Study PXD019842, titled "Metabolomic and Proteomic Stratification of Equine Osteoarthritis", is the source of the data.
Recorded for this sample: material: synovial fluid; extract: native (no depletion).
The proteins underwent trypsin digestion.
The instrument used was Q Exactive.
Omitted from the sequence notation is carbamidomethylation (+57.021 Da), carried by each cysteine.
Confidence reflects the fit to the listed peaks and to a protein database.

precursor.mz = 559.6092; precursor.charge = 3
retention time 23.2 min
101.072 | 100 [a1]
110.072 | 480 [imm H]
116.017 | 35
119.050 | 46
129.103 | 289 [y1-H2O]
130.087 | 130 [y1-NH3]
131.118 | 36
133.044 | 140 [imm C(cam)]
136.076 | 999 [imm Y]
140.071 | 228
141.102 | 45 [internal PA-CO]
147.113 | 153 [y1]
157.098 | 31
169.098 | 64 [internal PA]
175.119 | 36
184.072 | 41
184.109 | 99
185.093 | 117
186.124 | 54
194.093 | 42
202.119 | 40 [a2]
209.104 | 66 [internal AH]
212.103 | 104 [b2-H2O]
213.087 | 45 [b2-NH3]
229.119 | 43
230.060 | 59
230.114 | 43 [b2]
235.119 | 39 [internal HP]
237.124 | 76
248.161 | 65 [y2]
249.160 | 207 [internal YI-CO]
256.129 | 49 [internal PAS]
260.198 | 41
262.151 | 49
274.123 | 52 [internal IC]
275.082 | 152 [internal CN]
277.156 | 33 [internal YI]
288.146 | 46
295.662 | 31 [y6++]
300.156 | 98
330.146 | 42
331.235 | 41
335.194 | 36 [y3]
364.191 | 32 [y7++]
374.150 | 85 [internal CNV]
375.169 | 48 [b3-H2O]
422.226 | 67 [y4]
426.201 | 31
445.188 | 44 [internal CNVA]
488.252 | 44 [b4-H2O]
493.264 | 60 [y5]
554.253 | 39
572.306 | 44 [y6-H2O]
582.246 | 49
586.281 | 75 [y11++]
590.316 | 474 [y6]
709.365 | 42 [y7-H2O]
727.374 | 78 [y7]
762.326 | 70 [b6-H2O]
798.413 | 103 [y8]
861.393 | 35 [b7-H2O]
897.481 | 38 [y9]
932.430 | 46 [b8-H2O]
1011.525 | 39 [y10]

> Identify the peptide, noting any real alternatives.
QTYICNVAHPASSTK
Probability: 0.99
Other possibilities: -